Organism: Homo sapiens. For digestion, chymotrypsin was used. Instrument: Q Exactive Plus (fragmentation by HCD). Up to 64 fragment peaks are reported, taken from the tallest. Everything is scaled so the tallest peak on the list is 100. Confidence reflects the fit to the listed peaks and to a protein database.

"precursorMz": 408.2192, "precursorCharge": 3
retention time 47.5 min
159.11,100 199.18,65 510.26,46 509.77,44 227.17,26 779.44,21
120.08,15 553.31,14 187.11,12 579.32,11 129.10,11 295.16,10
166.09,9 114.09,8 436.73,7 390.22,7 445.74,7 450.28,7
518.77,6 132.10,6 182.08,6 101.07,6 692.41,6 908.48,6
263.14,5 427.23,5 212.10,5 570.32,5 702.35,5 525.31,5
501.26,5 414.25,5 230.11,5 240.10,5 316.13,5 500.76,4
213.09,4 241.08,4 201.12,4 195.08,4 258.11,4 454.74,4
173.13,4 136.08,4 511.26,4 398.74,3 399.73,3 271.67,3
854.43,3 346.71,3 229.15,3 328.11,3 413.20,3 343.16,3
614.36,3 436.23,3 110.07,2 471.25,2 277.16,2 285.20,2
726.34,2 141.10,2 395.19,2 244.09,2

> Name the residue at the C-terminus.
The residue is phenylalanine (F).

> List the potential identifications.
{"SVQESLERKF": "99%"}

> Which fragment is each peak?
y1 at 166.09 | y3 at 450.28 | y4 at 579.32 | y5 at 692.41 | y5++ at 346.71 | y6 at 779.44 | y6++ at 390.22 | y7 at 908.48 | y7++ at 454.74 | y8++ at 518.77 | b2 at 187.11 | y2-NH3 at 277.16 | y7-H2O++ at 445.74 | y8-H2O++ at 509.77 | y8-NH3++ at 510.26 | a2 at 159.11 | internal SL-CO at 173.13 | internal SL at 201.12 | internal QE-CO at 230.11 | internal QE-H2O at 240.10 | internal QE at 258.11 | internal RK at 285.20 | internal ERK at 414.25 | imm. Q at 101.07 | imm. F at 120.08

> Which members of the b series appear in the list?
b2.

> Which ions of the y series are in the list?
y1, y3, y4, y5, y6, y7 and y8.

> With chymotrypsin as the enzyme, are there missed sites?
1; cleavage was missed after L6.